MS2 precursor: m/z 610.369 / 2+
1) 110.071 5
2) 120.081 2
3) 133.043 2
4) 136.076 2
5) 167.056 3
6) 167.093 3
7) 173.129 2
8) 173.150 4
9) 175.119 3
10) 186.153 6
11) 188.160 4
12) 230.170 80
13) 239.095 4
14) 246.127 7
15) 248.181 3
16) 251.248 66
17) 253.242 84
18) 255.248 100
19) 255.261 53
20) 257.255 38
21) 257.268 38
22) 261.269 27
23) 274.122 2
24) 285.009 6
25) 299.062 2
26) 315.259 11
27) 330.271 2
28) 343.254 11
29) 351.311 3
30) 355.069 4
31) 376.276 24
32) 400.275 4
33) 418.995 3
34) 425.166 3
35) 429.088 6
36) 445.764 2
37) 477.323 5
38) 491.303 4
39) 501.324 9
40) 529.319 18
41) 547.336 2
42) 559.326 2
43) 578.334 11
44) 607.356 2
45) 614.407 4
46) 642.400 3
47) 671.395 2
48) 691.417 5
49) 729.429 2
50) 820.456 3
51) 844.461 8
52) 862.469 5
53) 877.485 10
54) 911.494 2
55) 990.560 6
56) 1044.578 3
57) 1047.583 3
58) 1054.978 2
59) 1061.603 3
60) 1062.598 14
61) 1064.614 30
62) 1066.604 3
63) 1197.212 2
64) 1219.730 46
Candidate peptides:
* (tmt)-LGEISDK(tmt) | 90%
Explained intensity: 31%; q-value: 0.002; Order taken from the database: none
Fragment ions: [(230.170, "tag ion"), (315.259, "a1+"), (343.254, "b1+"), (376.276, "y1+"), (400.275, "b2+"), (491.303, "y2+"), (501.324, "a3+"), (529.319, "b3+"), (578.334, "y3+"), (614.407, "a4+"), (642.400, "b4+"), (691.417, "y4+"), (729.429, "b5+"), (820.456, "y5+"), (844.461, "b6+"), (877.485, "y6+"), (1219.730, "precursor+")]

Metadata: Sample source (organism): Cyprinodon variegatus. Recorded for this sample: run type: fraction series; material: liver; sex: male; TMT mix: 5 ethinyl estradiol 100 ng/L pools and 5 solvent control (DMSO) pools; time: 7 days exposure. Protease: trypsin. Instrument of acquisition: LTQ Orbitrap Elite.